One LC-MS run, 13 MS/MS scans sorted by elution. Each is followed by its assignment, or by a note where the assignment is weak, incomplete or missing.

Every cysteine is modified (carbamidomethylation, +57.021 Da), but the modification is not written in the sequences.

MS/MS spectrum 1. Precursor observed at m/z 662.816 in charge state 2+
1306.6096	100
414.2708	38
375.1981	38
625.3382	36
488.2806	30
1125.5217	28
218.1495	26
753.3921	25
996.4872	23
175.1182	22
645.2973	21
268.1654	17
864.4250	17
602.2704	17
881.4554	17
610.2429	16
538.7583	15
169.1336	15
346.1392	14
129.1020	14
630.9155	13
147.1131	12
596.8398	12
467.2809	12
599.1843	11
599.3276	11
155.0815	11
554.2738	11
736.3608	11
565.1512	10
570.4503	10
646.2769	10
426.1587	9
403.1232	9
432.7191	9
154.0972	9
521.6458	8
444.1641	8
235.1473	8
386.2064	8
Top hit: QAEDQQHLAER, 0.99
Monoisotopic mass: 1323.6167 Da | Cleavages seen: 8 of 10
Fragment ions: y1 = 175.1182, y3 = 375.1981, y4 = 488.2806, y5 = 625.3382, y6 = 753.3921, y7 = 881.4554, y8 = 996.4872, y9 = 1125.5217, y7-17 = 864.4250, y7-17^2+ = 432.7191, b4-18 = 426.1587

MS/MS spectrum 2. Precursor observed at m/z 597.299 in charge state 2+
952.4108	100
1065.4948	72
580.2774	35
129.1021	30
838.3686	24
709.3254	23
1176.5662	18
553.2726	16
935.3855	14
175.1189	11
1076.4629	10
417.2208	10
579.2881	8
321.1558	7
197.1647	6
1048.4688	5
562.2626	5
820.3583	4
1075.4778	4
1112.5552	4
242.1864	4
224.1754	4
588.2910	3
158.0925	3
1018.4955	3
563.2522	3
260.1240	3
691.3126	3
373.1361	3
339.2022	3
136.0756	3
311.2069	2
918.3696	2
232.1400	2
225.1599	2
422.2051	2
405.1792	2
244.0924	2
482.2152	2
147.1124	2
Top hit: KLNEEYGQGR, 0.99
Monoisotopic mass: 1192.5836 Da | Cleavages seen: 8 of 9
Fragment ions: y1 = 175.1189, y2 = 232.1400, y4 = 417.2208, y5 = 580.2774, y6 = 709.3254, y7 = 838.3686, y8 = 952.4108, y9 = 1065.4948, b2 = 242.1864, y1-17 = 158.0925, y5-17 = 563.2522, y6-18 = 691.3126, y7-18 = 820.3583, y8-17 = 935.3855, y9-17 = 1048.4688, b2-18 = 224.1754, b2-17 = 225.1599, b3-17 = 339.2022, p-18^2+ = 588.2910, NE internal = 244.0924, NEE internal = 373.1361, imm(Y) = 136.0756

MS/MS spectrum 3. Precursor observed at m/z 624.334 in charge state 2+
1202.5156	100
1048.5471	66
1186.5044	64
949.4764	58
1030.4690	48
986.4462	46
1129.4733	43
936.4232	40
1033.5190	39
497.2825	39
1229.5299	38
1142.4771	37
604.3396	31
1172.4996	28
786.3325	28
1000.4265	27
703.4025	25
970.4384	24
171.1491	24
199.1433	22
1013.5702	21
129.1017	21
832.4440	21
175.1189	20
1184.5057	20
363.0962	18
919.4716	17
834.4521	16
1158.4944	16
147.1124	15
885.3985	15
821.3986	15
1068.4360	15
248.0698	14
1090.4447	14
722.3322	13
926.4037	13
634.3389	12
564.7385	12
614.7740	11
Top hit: LTNSEVSATVAR, 0.90
Monoisotopic mass: 1246.6517 Da | Cleavages seen: 6 of 11
Fragment ions: y1 = 175.1189, y6 = 604.3396, y7 = 703.4025, y8 = 832.4440, y9 = 919.4716, y10 = 1033.5190

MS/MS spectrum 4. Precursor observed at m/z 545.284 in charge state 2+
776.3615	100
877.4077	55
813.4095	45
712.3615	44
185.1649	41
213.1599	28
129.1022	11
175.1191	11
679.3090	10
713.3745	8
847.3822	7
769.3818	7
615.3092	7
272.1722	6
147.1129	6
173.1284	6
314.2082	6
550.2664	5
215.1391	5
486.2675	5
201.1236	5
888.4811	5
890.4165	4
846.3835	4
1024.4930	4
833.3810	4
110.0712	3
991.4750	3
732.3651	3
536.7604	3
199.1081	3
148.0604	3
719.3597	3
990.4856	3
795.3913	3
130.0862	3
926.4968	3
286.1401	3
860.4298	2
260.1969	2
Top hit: VITPEM[Oxidation]VER, 0.99
Monoisotopic mass: 1088.5536 Da | Cleavages seen: 6 of 8
Fragment ions: y1 = 175.1191, y4 = 550.2664, y5 = 679.3090, y6 = 776.3615, y7 = 877.4077, y8 = 990.4856, b2 = 213.1599, b3 = 314.2082, y4-64 = 486.2675, y5-64 = 615.3092, y6-64 = 712.3615, y7-64 = 813.4095, y8-64 = 926.4968, a2 = 185.1649, TP internal = 199.1081, IT internal = 215.1391

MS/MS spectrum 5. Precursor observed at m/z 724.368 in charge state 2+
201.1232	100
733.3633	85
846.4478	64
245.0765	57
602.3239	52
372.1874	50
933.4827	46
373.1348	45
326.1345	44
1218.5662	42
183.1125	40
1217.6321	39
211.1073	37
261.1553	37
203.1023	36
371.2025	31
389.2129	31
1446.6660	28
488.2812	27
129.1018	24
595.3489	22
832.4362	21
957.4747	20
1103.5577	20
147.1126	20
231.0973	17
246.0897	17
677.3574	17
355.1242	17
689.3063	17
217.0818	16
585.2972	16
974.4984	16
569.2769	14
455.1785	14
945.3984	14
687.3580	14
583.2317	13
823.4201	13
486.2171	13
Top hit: TEGGGLTSNEEILK, 0.90
Monoisotopic mass: 1446.7202 Da | Cleavages seen: 4 of 13
Fragment ions: y1 = 147.1126, y7 = 832.4362, y8 = 933.4827, y12 = 1217.6321, b2 = 231.0973, y1-18 = 129.1018, a2 = 203.1023

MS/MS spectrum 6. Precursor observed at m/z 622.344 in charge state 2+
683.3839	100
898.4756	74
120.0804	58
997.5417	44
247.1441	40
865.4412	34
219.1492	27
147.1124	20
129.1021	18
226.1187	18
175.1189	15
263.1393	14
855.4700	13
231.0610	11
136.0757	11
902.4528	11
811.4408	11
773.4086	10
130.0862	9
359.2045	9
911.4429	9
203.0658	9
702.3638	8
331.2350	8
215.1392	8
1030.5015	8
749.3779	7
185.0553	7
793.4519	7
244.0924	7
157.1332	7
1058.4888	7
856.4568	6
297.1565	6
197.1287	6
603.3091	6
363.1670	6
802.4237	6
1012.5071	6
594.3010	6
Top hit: VFVSQPLNPSR, 0.99
Monoisotopic mass: 1242.6721 Da | Cleavages seen: 6 of 10
Fragment ions: y1 = 175.1189, y3 = 359.2045, y6 = 683.3839, y7 = 811.4408, y8 = 898.4756, y9 = 997.5417, b2 = 247.1441, a2 = 219.1492, QP internal = 226.1187, imm(F) = 120.0804

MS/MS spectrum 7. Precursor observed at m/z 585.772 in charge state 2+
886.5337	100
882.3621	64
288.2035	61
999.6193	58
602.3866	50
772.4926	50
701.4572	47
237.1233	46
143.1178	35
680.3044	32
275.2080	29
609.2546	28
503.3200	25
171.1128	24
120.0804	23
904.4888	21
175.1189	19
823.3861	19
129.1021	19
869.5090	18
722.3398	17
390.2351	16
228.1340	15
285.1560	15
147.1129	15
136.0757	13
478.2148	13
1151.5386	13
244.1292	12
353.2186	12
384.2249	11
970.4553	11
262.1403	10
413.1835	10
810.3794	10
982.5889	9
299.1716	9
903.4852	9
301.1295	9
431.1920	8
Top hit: EAFTLMTDDK, 0.99
Monoisotopic mass: 1169.5274 Da | Cleavages seen: 7 of 9
Fragment ions: y1 = 147.1129, y2 = 262.1403, y4 = 478.2148, y5 = 609.2546, y6 = 722.3398, y7 = 823.3861, y8 = 970.4553, y1-18 = 129.1021, y2-18 = 244.1292, b4-18 = 431.1920, imm(F) = 120.0804
Probable second peptide in the scan: GLLNAVVIDKK (2+), giving b2 = 171.1128, y2 = 275.2080, y3 = 390.2351, y4 = 503.3200, y5 = 602.3866, y6 = 701.4572, y7 = 772.4926, y8 = 886.5337, y9 = 999.6193

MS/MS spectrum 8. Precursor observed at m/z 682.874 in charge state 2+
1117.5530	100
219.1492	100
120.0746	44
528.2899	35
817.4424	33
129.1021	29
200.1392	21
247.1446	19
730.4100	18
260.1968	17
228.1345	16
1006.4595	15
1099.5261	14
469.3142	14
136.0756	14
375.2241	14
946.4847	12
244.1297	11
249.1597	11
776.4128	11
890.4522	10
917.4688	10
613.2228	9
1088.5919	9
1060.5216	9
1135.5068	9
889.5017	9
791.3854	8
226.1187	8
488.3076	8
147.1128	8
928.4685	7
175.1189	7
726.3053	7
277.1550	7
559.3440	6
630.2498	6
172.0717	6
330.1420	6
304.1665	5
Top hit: YLAQISVTNEVK, 0.90
Monoisotopic mass: 1363.7347 Da | Cleavages seen: 5 of 11
Fragment ions: y1 = 147.1128, y3 = 375.2241, y7 = 776.4128, y8 = 889.5017, y10 = 1088.5919, b2 = 277.1550, y1-18 = 129.1021, a2 = 249.1597, imm(Y) = 136.0756
Probable second peptide in the scan: FVGNESGNALDKI (2+), giving b2 = 247.1446, y2 = 260.1968, b3 = 304.1665, y4 = 488.3076, y5 = 559.3440, y7 = 730.4100, y8 = 817.4424, y9 = 946.4847, y10 = 1060.5216, y11 = 1117.5530

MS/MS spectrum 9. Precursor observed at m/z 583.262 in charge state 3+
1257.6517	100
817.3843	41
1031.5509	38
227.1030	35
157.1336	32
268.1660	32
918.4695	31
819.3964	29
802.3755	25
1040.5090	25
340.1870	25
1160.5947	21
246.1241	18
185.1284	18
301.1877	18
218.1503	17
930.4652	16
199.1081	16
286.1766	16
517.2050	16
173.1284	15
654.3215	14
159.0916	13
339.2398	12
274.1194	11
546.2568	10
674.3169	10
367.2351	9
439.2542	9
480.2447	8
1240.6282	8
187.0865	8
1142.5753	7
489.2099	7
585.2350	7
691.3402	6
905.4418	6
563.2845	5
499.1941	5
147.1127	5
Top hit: SWEDNWIYSEHPGK, 0.90
Monoisotopic mass: 1746.7638 Da | Cleavages seen: 6 of 13
Fragment ions: y1 = 147.1127, y3 = 301.1877, y6 = 654.3215, y7 = 817.3843, y8 = 930.4652, b2 = 274.1194, a2 = 246.1241, imm(W) = 159.0916

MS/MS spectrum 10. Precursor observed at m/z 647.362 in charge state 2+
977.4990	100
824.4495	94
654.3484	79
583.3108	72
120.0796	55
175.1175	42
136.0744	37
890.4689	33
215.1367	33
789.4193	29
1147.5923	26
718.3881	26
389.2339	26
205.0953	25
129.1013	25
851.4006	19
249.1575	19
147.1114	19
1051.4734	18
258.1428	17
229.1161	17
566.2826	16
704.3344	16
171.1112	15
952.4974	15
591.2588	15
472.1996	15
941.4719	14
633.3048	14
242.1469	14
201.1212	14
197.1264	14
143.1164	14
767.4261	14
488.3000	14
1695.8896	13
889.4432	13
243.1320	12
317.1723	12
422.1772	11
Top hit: LDLQGIAPPVDR, 0.99
Monoisotopic mass: 1292.7089 Da | Cleavages seen: 7 of 11
Fragment ions: y1 = 175.1175, y5 = 583.3108, y6 = 654.3484, y7 = 767.4261, y8 = 824.4495, y9 = 952.4974, b2 = 229.1161, y5-17 = 566.2826, a2 = 201.1212, GIA internal = 242.1469

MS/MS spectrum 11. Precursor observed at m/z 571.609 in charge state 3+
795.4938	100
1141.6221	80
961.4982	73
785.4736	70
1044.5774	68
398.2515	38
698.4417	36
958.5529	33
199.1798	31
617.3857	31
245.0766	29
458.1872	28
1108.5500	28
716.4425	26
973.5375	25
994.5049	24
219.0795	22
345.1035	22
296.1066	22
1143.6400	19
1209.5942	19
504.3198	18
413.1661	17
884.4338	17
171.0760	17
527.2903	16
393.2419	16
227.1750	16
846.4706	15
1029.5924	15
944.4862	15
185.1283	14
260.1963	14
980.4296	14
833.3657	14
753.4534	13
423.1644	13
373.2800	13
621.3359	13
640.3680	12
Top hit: DMCYVAGYLLHTAAK, 0.90
Monoisotopic mass: 1711.8062 Da | Cleavages seen: 6 of 14
Fragment ions: y5 = 527.2903, y6 = 640.3680, y7 = 753.4534, y9 = 973.5375, y10 = 1044.5774, y11 = 1143.6400, a2 = 219.0795
Probable second peptide in the scan: IITHPNFNGNTLDNDIMLIK (4+), giving b2 = 227.1750, y2 = 260.1963, y3 = 373.2800, y4 = 504.3198, y7 = 846.4706, y8 = 961.4982, b9 = 994.5049, b10 = 1108.5500, b11 = 1209.5942

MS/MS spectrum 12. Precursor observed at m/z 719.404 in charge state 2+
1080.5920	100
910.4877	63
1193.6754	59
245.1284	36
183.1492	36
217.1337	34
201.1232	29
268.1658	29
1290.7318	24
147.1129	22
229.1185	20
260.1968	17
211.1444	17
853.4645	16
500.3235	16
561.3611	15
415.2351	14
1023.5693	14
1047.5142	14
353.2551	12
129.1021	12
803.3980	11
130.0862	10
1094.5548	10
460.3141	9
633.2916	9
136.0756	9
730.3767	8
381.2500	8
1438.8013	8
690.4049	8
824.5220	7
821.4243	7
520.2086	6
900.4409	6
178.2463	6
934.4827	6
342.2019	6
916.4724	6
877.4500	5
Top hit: FPLGLGYETSIIK, 0.99
Monoisotopic mass: 1436.7915 Da | Cleavages seen: 11 of 12
Fragment ions: y1 = 147.1129, y2 = 260.1968, y4 = 460.3141, y5 = 561.3611, y6 = 690.4049, y7 = 853.4645, y8 = 910.4877, y9 = 1023.5693, y10 = 1080.5920, y11 = 1193.6754, y12 = 1290.7318, b2 = 245.1284, b4 = 415.2351, b8 = 877.4500, y1-18 = 129.1021, y1-17 = 130.0862, b10-18 = 1047.5142, a2 = 217.1337, PL-28 internal = 183.1492, SI internal = 201.1232, PL internal = 211.1444, PLG internal = 268.1658, PLGL internal = 381.2500, imm(Y) = 136.0756

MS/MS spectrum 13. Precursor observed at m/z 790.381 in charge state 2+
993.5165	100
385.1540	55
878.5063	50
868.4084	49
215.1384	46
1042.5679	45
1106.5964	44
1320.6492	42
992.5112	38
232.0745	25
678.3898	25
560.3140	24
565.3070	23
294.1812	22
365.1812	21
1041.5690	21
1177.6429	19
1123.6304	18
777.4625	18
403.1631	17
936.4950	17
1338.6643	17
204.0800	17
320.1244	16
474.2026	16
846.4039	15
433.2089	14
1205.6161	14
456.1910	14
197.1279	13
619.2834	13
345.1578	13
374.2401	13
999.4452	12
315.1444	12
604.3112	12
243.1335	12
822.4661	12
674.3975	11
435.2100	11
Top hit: KMDLEEVMFYFK, 0.60 or none of these, 0.40
Fragment ions: y2 = 294.1812, y4 = 604.3112

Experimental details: Sample conditions: organism: Cuerna striata; material: spermatostyles (pooled from several males); extract: SDS-PAGE gel slice, in-gel tryptic digest; fraction: gel slice 2. Proteins were proteolysed with trypsin. The spectra were recorded on Orbitrap Fusion Lumos.